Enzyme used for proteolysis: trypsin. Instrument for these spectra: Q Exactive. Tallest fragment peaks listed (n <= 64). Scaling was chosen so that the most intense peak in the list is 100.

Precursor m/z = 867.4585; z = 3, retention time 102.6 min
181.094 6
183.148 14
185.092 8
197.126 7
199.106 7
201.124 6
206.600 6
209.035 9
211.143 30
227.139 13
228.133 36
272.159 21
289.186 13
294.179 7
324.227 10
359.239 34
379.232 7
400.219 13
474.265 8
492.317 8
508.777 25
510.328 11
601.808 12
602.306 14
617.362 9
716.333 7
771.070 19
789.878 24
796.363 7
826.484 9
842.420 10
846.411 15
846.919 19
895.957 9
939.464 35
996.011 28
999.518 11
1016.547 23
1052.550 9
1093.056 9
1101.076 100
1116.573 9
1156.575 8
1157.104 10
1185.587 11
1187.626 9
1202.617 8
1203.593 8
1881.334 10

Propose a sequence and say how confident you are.
TAVQPLLSVLFNDADSAVREDAIR
Reliability: 99%

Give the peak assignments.
359.239 (y3), 474.265 (y4), 1016.547 (y9), 508.777 (y9 2+), 1202.617 (y11), 601.808 (y11 2+), 716.333 (y13 2+), 789.878 (y14 2+), 846.411 (y15 2+), 895.957 (y16 2+), 939.464 (y17 2+), 996.011 (y18 2+), 1052.550 (y19 2+), 1101.076 (y20 2+), 272.159 (b3), 400.219 (b4), 1185.587 (y11-NH3), 183.148 (int. PL-CO), 201.124 (int. LS), 211.143 (int. PL), 228.133 (int. VQ), 324.227 (int. PLL), 510.328 (int. PLLSV), 602.306 (y11 2+ isotope), 846.919 (y15 2+ isotope)

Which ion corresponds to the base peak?
What appears at m/z 1101.076 is y20 2+, namely the last 20 residues (PLLSVLFNDADSAVREDAIR), charge 2+.